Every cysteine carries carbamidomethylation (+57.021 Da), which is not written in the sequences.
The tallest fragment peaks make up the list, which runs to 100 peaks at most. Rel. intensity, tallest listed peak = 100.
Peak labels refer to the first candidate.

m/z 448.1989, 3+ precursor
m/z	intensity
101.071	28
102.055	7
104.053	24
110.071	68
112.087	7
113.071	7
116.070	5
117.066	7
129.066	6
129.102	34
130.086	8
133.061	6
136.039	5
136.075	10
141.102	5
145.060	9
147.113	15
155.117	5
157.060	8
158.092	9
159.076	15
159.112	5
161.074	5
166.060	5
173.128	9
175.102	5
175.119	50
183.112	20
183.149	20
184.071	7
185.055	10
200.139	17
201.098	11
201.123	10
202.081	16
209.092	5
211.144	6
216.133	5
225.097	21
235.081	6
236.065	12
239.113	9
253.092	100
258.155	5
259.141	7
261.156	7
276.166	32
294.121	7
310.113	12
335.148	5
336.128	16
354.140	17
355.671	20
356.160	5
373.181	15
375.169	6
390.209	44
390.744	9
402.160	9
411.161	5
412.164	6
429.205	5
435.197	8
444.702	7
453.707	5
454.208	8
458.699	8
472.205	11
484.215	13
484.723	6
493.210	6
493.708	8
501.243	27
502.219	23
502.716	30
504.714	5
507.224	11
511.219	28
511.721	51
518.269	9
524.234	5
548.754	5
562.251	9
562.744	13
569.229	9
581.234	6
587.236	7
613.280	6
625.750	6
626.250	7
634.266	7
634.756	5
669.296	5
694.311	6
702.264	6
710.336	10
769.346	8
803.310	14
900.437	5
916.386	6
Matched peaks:
175.119  y1
335.148  y2
472.205  y3
587.236  y4
294.121  y4++
702.264  y5
803.310  y6
402.160  y6++
916.386  y7
458.699  y7++
507.224  y8++
202.081  b2
504.714  b9++
158.092  y1-NH3
569.229  y4-H2O
562.251  y9-H2O++
562.744  y9-NH3++
184.071  b2-H2O
185.055  b2-NH3
101.071  Imm-Q
110.071  Imm-H
112.087  Imm-R-NH3
Best hit: SNQPLTDDHCR
Estimated confidence: secure, 99%
Monoisotopic mass: 1341.5732 Da
Precursor mass error: +1.3 ppm
Neutral mass: 1341.575 Da

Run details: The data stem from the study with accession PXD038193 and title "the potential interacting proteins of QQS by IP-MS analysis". The sample was taken from Arabidopsis thaliana. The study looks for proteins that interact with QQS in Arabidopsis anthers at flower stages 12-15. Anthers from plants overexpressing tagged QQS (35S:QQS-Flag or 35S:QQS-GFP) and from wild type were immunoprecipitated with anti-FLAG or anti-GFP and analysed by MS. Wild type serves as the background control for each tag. Sample details: material: anthers; time: flower stage 12-15; genotype: QQS overexpression (35S:QQS-Flag); extract: anti-FLAG immunoprecipitation. Protease: trypsin. Recorded with HCD fragmentation (instrument: LTQ).